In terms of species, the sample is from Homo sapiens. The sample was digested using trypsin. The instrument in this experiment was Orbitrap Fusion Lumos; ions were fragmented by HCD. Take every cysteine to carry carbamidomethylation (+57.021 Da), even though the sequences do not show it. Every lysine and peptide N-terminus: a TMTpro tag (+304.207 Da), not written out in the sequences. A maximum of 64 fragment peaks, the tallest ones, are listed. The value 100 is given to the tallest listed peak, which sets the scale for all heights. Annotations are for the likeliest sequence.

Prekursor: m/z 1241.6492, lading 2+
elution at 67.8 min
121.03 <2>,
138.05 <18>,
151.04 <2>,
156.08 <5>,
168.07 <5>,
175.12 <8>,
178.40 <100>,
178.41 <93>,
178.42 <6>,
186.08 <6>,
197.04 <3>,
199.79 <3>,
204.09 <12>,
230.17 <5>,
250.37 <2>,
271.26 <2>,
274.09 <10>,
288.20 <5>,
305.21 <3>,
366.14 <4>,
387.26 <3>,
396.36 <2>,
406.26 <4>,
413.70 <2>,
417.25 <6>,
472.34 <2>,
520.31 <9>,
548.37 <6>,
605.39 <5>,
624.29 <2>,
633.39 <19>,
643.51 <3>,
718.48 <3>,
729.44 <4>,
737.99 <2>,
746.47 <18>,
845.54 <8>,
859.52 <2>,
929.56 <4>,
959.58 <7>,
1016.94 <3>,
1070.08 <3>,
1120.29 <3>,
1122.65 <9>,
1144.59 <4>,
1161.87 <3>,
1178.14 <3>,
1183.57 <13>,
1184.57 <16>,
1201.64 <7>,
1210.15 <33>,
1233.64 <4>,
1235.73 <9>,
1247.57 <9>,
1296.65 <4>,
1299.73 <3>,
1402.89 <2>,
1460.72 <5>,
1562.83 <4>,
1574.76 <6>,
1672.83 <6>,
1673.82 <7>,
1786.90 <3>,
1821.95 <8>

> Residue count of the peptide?
18 residues.

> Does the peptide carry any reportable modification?
Yes, namely oxidation on M12.

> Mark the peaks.
175.12 [y(1)], 288.20 [y(2)], 417.25 [y(3)], 1247.57 [y(10)], 624.29 [y(10)++], 406.26 [b(1)], 520.31 [b(2)], 633.39 [b(3)], 746.47 [b(4)], 845.54 [b(5)], 959.58 [b(6)], 1122.65 [b(7)], 1235.73 [b(8)], 1183.57 [y(10)-CH4SO], 1296.65 [y(11)-CH4SO], 1672.83 [y(14)-CH4SO], 729.44 [b(4)-NH3], 605.39 [a(3)], 718.48 [a(4)], 305.21 [cleaved tag], 1184.57 [y(10)-CH4SO M+1], 1673.82 [y(14)-CH4SO M+1]

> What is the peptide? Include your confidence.
TNLIVNYLPQNM(ox)TQDELR, near certain